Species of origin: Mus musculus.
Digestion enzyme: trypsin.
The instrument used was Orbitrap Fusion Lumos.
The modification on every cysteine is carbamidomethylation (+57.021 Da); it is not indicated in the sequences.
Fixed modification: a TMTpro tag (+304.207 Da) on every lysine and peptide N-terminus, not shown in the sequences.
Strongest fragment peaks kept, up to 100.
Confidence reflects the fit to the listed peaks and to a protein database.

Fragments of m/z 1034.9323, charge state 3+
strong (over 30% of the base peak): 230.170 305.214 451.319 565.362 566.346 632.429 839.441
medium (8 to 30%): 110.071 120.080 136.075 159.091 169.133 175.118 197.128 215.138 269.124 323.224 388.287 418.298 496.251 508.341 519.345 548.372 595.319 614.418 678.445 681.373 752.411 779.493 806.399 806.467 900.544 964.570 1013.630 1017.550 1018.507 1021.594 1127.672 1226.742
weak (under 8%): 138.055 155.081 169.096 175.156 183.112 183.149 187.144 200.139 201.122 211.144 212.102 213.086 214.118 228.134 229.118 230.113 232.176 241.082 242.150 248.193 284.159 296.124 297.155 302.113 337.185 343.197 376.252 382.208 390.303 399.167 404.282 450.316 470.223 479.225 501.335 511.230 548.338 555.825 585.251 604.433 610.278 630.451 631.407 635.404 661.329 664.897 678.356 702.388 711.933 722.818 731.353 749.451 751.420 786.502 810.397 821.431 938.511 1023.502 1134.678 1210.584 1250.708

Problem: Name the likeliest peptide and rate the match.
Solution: ITLPGNLNVTLQVWDIGGQTIGGK (prob. 99%)

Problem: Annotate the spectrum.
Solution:
  451.319 y1
  632.429 b3
  565.362 y3
  305.214 whole tag
  900.544 b6
  519.345 b2
  1013.630 b7
  418.298 b1
  269.124 internal PGN
  1226.742 b9
  1021.594 y8
  614.418 b3-H2O
  779.493 y5
  159.091 Imm-W
  508.341 y2
  1127.672 b8
  595.319 internal PGNLNV
  496.251 internal PGNLN
  678.445 y4
  215.138 internal TL
  964.570 y7
  197.128 internal TL-H2O
  228.134 internal NL
  242.150 internal LQ
  604.433 a3
  187.144 internal TL-CO
  183.112 internal VT-H2O
  302.113 internal WD
  390.303 a1
  230.113 internal QT
  548.338 y3-NH3
  501.335 b2-H2O
  183.149 internal LP-CO
  201.122 internal VT
  214.118 internal NV
  200.139 internal NL-CO
  343.197 internal TLQ
  786.502 b5
  155.081 internal PG
  382.208 internal LPGN
  229.118 internal DI
  212.102 internal QT-H2O
  1134.678 y9
  211.144 internal LP

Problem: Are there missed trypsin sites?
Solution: No.

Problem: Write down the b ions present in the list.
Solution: b1, b2, b3, b5, b6, b7, b8 and b9.